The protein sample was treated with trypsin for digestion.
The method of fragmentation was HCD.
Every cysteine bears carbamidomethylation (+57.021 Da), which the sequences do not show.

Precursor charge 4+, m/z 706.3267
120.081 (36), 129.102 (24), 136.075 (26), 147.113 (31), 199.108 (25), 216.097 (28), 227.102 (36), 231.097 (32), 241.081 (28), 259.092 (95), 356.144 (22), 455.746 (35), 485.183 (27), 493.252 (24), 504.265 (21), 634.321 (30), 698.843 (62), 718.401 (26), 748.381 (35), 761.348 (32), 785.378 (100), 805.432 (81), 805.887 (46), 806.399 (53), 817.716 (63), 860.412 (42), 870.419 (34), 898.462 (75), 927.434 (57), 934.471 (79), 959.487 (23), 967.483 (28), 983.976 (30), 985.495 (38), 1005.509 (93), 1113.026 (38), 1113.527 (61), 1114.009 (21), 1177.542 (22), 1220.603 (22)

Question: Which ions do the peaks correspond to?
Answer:
- y7(2+), 455.75
- y10(2+) +EID, 634.32
- y11(2+) +E, 698.84
- y12(2+) +V, 748.38
- y13(2+) +D, 805.89
- y14(2+) +E, 870.42
- y15(2+) +N, 927.43
- y16(2+) +L, 983.98
- y18(2+) +EE, 1113.03
- y19(2+) +E, 1177.54
- y20(3+) +P, 817.72
- b2 +EE, 259.09
- b2-H2O, 241.08
- a2, 231.10
- PE-CO internal, 199.11
- PE internal, 227.10
- PEE internal, 356.14
- y18(2+) M+1, 1113.53

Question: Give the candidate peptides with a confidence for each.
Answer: EEIPEEELNEDVEEIDHAERELR (confidence 99%)
Further peaks fit a co-eluting peptide: ERLQEELSQAESTIDELK (3+, m/z 706.69): y1 147.11, y4 504.27, y6 718.40, b6 785.38, y7 805.43, b7 898.46, y8 934.47, b8 985.50, y9 1005.51, y11 1220.60